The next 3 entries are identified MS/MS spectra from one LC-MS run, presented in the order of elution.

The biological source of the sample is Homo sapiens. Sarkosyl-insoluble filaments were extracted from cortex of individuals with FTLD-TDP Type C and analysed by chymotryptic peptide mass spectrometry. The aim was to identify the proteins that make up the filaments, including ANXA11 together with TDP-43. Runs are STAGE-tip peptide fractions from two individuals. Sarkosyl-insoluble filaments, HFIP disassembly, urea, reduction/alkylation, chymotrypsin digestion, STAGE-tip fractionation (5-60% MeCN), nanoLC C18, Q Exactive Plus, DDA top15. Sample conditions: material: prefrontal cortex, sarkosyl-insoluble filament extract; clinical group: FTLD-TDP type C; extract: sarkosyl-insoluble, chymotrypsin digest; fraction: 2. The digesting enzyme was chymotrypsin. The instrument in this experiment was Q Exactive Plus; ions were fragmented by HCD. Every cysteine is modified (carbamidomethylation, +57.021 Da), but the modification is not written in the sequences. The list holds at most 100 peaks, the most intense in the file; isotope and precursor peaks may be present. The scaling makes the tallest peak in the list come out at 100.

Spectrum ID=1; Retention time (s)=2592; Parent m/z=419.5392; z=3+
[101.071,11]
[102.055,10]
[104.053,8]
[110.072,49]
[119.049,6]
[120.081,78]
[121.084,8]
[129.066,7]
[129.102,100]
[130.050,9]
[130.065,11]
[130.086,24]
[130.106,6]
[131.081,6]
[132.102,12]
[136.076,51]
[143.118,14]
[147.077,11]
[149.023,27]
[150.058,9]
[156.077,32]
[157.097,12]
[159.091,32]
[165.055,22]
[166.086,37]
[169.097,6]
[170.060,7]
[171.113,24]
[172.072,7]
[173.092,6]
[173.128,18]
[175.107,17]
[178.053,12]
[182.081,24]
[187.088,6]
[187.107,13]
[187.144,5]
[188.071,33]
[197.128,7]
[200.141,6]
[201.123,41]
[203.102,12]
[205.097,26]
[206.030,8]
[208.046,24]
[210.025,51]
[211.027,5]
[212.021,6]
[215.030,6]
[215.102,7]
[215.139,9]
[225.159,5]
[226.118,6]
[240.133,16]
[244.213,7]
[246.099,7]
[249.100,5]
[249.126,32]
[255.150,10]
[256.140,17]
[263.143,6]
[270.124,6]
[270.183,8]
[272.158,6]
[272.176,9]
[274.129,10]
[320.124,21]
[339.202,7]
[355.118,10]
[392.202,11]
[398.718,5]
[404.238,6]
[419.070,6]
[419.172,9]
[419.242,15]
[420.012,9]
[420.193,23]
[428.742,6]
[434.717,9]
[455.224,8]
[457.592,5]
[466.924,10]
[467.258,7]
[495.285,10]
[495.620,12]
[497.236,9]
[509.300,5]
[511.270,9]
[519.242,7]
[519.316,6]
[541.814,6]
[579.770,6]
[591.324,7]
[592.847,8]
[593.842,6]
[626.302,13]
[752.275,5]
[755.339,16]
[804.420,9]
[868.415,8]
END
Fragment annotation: 101.071 -> imm(Q), 102.055 -> imm(E), 110.072 -> imm(H), 156.077 -> y1, 159.091 -> imm(W), 175.107 -> a2, 203.102 -> b2, 256.140 -> y4^2+, 434.717 -> y7^2+, 511.270 -> y4, 519.242 -> y8-17^2+, 626.302 -> y5, 755.339 -> y6, 868.415 -> y7
Leading candidate: TTWLEDARQH 90%
Calculated mass: 1255.5945 Da
Error: +1.0 ppm
Explained intensity: 17%
From protein: Ras-related protein Rab-2A (RAB2A, P61019)
Precursor neutral mass: 1255.596 Da

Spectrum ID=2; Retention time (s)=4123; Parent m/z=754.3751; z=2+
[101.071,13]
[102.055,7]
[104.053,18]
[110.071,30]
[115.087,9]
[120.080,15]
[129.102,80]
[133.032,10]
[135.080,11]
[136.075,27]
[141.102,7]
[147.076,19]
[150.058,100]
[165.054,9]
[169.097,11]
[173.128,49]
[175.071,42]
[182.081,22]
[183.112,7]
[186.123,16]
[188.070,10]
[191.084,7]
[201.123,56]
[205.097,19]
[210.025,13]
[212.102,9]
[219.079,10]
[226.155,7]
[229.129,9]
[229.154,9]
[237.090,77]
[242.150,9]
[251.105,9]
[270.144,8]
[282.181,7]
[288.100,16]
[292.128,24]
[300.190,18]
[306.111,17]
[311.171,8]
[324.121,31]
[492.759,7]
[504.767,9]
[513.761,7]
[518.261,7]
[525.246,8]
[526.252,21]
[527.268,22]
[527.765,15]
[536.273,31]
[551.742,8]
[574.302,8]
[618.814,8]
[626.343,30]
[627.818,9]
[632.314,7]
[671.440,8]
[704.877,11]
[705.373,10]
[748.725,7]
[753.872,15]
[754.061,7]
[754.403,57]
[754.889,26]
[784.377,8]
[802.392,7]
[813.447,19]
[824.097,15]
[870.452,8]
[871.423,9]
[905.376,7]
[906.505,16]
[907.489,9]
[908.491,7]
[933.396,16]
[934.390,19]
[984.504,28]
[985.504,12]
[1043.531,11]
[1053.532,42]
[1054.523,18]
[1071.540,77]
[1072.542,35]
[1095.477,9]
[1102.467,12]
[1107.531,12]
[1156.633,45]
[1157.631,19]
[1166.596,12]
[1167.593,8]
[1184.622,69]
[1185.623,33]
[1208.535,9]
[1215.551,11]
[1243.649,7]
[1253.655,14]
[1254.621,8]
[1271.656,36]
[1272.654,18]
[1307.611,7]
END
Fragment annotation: 102.055 -> imm(E), 104.053 -> imm(M), 147.076 -> internal-SS-28, 150.058 -> y1, 173.128 -> a2, 175.071 -> internal-SS, 183.112 -> b2-18, 201.123 -> b2, 219.079 -> y2-18, 237.090 -> y2, 282.181 -> b3-18, 300.190 -> b3, 306.111 -> y3-18, 324.121 -> y3, 492.759 -> b9^2+, 527.268 -> b10-18^2+, 527.765 -> b10-18^2+ 13C, 536.273 -> b10^2+, 627.818 -> b12-17^2+, 813.447 -> b7, 984.504 -> b9, 985.504 -> b9 13C, 1053.532 -> b10-18, 1054.523 -> b10-17, 1071.540 -> b10, 1072.542 -> b10 13C, 1095.477 -> y10, 1156.633 -> a11, 1157.631 -> a11 13C, 1184.622 -> b11, 1185.623 -> b11 13C, 1253.655 -> b12-18, 1254.621 -> b12-17, 1271.656 -> b12, 1272.654 -> b12 13C, 1307.611 -> y12
Leading candidate: SLVIREDGNSISSM 99%
Calculated mass: 1506.7348 Da
Error: +0.6 ppm
Explained intensity: 54%
From protein: Solute carrier family 15 member 2 (SLC15A2, Q16348)
Precursor neutral mass: 1506.736 Da

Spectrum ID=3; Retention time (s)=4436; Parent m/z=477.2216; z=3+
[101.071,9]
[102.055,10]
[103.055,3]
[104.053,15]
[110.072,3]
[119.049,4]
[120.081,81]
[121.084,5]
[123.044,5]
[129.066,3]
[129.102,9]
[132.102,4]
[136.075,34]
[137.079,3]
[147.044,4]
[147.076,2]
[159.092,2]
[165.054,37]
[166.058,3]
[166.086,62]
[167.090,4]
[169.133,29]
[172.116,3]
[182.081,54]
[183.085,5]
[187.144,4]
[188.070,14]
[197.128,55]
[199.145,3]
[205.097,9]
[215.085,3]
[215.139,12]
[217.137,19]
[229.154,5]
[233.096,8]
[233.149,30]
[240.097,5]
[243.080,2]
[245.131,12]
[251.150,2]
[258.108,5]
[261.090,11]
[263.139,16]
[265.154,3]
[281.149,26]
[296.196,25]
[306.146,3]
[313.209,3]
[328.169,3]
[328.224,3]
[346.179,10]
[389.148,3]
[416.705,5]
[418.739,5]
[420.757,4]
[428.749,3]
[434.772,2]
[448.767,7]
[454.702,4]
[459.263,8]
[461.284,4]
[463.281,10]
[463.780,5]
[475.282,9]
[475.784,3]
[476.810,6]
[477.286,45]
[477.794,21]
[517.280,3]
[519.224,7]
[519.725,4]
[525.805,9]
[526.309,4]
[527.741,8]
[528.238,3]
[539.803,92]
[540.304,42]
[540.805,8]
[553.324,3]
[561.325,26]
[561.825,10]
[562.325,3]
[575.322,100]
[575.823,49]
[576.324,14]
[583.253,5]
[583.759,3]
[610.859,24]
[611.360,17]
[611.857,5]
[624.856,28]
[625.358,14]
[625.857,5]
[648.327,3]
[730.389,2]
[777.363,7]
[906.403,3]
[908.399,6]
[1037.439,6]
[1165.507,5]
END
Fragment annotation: 101.071 -> imm(Q), 102.055 -> imm(E), 104.053 -> imm(M), 120.081 -> imm(F), 121.084 -> imm(F) 13C, 129.102 -> b2^2+, 166.086 -> y1, 167.090 -> y1 13C, 265.154 -> y2, 389.148 -> internal-MEQ, 454.702 -> b7^2+, 517.280 -> b4, 519.224 -> b8^2+, 519.725 -> b8^2+ 13C, 583.253 -> b9^2+, 583.759 -> b9^2+ 13C, 648.327 -> b5, 777.363 -> b6, 908.399 -> b7, 1037.439 -> b8, 1165.507 -> b9
Leading candidate: KKMEMEMEQVF 99%
Calculated mass: 1428.6451 Da
Error: -1.5 ppm
Explained intensity: 19%
From protein: Septin-7 (SEPTIN7, Q16181)
Precursor neutral mass: 1428.643 Da